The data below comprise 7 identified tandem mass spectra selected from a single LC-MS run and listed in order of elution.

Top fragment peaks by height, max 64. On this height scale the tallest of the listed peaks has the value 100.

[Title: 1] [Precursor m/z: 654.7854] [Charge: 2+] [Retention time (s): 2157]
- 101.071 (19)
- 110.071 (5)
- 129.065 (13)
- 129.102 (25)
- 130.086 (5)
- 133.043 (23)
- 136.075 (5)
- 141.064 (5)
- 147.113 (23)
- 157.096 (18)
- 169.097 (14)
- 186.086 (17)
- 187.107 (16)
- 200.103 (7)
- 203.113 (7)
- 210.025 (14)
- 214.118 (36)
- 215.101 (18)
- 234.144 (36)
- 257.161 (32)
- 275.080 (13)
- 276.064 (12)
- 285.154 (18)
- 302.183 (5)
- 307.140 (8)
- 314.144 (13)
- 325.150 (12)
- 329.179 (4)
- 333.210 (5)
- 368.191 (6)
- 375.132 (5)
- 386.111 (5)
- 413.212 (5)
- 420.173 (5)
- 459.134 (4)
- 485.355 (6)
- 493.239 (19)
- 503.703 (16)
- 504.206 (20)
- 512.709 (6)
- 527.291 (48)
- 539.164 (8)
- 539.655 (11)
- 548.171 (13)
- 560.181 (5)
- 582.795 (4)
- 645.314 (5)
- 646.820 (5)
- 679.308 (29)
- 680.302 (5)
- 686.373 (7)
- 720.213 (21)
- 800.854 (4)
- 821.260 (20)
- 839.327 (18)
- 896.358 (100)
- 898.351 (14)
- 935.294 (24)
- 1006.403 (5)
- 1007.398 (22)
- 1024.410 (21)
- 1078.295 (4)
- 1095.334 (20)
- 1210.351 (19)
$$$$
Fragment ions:
y8: 896.36
y2: 234.14
b3: 214.12
a4: 257.16
y6: 679.31
a2: 129.10
imm(C(cam)): 133.04
y1: 147.11
y9-17: 1007.40
y9: 1024.41
y9-17^2: 504.21
imm(Q): 101.07
y4: 493.24
b4: 285.15
y7: 839.33
b2: 157.10
QG internal: 186.09
VS internal: 187.11
y9-18^2: 503.70
VS-18 internal: 169.10
GGAQ internal: 314.14
GA internal: 129.07
GC(+57.02)G internal: 275.08
AQ internal: 200.10
y9^2: 512.71
y3: 333.21
b5: 413.21
y1-17: 130.09
y7^2: 420.17
y9-18: 1006.40
ID: VGGAQGC(+57.02)GEC(+57.02)VSK
Probability: 0.99

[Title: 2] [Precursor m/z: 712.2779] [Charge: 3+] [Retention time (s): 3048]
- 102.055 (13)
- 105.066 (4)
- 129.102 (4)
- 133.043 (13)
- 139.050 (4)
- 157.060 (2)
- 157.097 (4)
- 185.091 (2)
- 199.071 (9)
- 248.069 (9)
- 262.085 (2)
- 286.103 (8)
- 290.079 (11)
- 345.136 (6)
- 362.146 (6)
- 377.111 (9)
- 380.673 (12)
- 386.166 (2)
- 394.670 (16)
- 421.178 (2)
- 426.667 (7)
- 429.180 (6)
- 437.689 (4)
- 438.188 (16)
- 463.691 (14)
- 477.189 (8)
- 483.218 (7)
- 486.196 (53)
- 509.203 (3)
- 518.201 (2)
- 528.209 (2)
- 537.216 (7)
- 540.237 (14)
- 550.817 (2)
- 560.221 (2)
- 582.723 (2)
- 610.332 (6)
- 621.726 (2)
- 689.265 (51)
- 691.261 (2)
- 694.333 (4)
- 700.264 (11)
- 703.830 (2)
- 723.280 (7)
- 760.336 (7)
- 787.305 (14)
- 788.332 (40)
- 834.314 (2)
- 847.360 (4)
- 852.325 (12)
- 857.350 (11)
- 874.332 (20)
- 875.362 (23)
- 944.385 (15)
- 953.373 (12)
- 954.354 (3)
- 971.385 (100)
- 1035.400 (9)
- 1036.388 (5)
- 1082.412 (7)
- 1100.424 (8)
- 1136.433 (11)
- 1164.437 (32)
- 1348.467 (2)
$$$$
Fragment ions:
y9: 971.39
y9^2: 486.20
b6: 689.27
b7: 788.33
b10: 1164.44
b8: 875.36
y8: 874.33
b8^2: 438.19
b7^2: 394.67
y5: 540.24
y7: 787.31
a1: 133.04
y1-18: 102.06
y9-18: 953.37
C(+57.02)E internal: 290.08
y6: 700.26
b8-18: 857.35
SC(+57.02)E internal: 377.11
b9: 1035.40
SC(+57.02) internal: 248.07
y10: 1100.42
y9-18^2: 477.19
a7: 760.34
y4: 483.22
y10-18: 1082.41
b8-18^2: 429.18
b6^2: 345.14
PS-28 internal: 157.10
b10^2: 582.72
b9^2: 518.20
b5: 560.22
y3: 386.17
GPHE internal: 421.18
PS internal: 185.09
y11-18^2: 621.73
C(+57.02)E-28 internal: 262.09
ID: C(+57.02)REGGEVSC(+57.02)EPSSC(+57.02)GPHET
Probability: 0.99

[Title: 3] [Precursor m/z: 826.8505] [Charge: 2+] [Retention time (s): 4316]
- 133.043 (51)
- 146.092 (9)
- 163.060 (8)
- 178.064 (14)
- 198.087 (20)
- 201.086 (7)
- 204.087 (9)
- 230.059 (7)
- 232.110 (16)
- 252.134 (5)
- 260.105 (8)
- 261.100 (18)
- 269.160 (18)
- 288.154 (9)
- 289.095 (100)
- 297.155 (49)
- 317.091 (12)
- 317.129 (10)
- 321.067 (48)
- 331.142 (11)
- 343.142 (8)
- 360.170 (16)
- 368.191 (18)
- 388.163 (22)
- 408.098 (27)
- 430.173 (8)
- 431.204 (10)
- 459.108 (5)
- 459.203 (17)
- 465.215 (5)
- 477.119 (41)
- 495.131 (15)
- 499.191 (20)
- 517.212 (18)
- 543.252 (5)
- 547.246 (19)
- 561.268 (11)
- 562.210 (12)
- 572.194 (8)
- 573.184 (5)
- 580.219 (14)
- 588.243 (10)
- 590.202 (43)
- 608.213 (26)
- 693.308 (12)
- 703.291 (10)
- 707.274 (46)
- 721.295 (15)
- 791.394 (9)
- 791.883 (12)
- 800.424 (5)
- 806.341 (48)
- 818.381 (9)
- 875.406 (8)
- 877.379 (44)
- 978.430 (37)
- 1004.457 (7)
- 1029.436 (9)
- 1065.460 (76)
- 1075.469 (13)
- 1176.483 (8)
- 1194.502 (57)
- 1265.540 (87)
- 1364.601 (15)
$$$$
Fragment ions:
b3: 289.10
y12: 1265.54
y10: 1065.46
y11: 1194.50
imm(C(cam)): 133.04
y7: 806.34
y6: 707.27
y8: 877.38
y9: 978.43
b4: 388.16
y5: 547.25
a3: 261.10
b5: 459.20
C(+57.02)V-28 internal: 232.11
a4: 360.17
y13: 1364.60
C(+57.02)VA internal: 331.14
a5: 431.20
b6: 588.24
GC(+57.02)V internal: 317.13
C(+57.02)V internal: 260.11
y11-18: 1176.48
AE internal: 201.09
ID: AGC(+57.02)VAESTAVC(+57.02)RAQ(+0.98)GD
Probability: 0.99

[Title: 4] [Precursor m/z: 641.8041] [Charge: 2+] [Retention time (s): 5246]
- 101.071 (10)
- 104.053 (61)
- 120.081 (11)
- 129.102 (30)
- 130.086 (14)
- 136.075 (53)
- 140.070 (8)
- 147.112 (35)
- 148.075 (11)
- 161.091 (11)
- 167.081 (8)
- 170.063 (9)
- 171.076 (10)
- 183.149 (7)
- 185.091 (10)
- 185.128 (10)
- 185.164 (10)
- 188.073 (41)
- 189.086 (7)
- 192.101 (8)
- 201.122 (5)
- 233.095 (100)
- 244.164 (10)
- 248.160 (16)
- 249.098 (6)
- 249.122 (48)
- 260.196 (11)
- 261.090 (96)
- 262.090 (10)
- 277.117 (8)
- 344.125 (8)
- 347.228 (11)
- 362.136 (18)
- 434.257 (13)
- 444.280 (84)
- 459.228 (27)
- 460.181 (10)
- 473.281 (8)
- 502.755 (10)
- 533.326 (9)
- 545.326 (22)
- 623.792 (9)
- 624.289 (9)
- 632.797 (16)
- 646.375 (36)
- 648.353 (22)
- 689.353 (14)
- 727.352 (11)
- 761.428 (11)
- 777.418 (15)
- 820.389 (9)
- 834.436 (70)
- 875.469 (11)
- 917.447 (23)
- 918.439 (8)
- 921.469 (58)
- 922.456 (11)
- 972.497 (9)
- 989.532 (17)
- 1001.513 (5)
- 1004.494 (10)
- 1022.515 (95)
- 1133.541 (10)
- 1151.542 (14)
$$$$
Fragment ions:
a2: 233.10
b2: 261.09
y10: 1022.52
y4: 444.28
y8: 834.44
imm(M): 104.05
y9: 921.47
y6: 646.38
y1: 147.11
y1-18: 129.10
y5: 545.33
b3: 362.14
parent-18^2: 632.80
y7: 777.42
y1-17: 130.09
TS-28 internal: 161.09
y2: 260.20
y3: 347.23
PS internal: 185.09
y10-18^2: 502.76
y11-18: 1133.54
TS-18 internal: 171.08
b3-18: 344.13
PS-18 internal: 167.08
TS internal: 189.09
SL internal: 201.12
ID: METSGMTTPSLK
Probability: 0.99

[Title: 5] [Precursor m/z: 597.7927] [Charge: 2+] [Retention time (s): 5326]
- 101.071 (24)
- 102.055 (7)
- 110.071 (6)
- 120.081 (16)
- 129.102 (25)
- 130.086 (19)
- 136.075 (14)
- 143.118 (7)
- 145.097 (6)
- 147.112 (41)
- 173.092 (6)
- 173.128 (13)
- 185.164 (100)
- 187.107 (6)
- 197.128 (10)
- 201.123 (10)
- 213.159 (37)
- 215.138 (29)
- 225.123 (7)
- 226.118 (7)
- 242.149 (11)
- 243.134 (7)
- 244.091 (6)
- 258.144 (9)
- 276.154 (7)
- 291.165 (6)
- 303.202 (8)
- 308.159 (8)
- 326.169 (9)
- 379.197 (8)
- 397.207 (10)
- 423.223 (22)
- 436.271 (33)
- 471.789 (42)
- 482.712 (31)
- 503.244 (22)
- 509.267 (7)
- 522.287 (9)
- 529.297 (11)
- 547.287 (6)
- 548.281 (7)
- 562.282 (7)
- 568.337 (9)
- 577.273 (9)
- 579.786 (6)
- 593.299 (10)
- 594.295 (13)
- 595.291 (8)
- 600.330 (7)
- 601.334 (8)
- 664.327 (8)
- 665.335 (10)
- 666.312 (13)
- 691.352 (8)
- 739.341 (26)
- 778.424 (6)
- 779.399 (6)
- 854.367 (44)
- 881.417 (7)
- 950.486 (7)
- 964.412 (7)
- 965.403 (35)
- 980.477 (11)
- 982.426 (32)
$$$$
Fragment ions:
a2: 185.16
y7: 854.37
y1: 147.11
b2: 213.16
y8-17: 965.40
y8: 982.43
y8-18^2: 482.71
y6: 739.34
y1-18: 129.10
imm(Q): 101.07
y3: 423.22
y1-17: 130.09
imm(F): 120.08
LQ internal: 242.15
y2-18: 258.14
y4: 522.29
y8-18: 964.41
imm(E): 102.06
y2: 276.15
QD internal: 244.09
ID: VLQDGC(+57.02)VFEK
Probability: 0.99

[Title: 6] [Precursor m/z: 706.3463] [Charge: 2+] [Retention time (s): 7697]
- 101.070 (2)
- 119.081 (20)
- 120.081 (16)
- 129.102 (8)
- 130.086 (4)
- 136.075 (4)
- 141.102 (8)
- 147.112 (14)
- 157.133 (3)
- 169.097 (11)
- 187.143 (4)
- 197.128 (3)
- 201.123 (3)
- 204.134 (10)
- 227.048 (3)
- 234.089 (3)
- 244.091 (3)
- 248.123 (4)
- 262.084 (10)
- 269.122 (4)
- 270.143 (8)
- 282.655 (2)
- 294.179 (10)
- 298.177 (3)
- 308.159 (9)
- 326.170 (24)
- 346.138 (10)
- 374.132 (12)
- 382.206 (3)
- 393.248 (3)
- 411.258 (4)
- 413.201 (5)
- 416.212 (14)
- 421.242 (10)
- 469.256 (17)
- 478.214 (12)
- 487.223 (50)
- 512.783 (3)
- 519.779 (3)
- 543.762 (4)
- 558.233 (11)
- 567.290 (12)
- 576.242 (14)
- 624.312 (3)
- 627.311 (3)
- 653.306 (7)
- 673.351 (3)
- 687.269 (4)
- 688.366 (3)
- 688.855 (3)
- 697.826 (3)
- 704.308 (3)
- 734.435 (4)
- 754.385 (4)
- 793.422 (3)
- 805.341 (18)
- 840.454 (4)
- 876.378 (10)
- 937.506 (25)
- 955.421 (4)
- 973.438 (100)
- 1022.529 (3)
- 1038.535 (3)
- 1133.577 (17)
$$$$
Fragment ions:
y9: 973.44
y9^2: 487.22
b3: 326.17
y7: 805.34
y4: 416.21
y5: 576.24
y1: 147.11
y9-18^2: 478.21
PA internal: 169.10
y5-18: 558.23
y2: 204.13
b4-18: 421.24
y8: 876.38
b3-18: 308.16
PAT internal: 270.14
PA-28 internal: 141.10
y1-18: 129.10
y9-18: 955.42
y1-17: 130.09
y6-17: 687.27
y10^2: 543.76
a2: 197.13
a3: 298.18
parent-17^2: 697.83
y6: 704.31
imm(Q): 101.07
ID: (-17.03)-QLTLPATQC(+57.02)PDGK
Probability: 0.99

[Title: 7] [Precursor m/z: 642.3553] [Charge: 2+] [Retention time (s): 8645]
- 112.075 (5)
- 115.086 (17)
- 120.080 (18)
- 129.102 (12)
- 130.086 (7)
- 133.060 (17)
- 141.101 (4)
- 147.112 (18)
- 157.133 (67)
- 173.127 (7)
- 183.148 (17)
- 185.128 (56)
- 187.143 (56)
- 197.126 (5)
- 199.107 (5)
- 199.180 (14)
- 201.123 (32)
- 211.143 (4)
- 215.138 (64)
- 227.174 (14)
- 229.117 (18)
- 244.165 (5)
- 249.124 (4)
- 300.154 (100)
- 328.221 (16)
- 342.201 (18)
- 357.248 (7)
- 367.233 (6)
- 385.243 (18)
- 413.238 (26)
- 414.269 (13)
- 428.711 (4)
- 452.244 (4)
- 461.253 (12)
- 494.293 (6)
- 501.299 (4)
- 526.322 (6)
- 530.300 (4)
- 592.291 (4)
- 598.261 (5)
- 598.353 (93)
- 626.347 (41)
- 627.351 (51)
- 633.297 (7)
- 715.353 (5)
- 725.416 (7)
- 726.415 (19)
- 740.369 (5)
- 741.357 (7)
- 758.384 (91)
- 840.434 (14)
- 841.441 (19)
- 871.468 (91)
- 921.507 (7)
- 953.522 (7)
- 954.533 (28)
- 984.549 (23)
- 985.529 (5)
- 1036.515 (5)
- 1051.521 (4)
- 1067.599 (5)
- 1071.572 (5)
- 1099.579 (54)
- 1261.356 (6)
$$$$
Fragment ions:
b3: 300.15
y6: 598.35
y7: 758.38
y8: 871.47
a2: 157.13
b2: 185.13
y10: 1099.58
LD-28 internal: 201.12
b4: 413.24
y9: 984.55
a4: 385.24
LDI internal: 342.20
y1: 147.11
LD internal: 229.12
PI-28 internal: 183.15
IL internal: 227.17
IL-28 internal: 199.18
y4: 414.27
y1-18: 129.10
y1-17: 130.09
y3: 357.25
y7-17: 741.36
b5: 526.32
y7-18: 740.37
y5: 501.30
PI internal: 211.14
ID: ALDILC(+57.02)PSGPIK
Probability: 0.99

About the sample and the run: Sample source (organism): Homo sapiens. FFPE tissue microdissection, protein extraction, digestion, LC-MS/MS on Q Exactive; total protein approach quantification. Experimental condition: material: colorectal tissue, microdissected cells (FFPE); clinical group: normal mucosa. Fragmentation technique: HCD.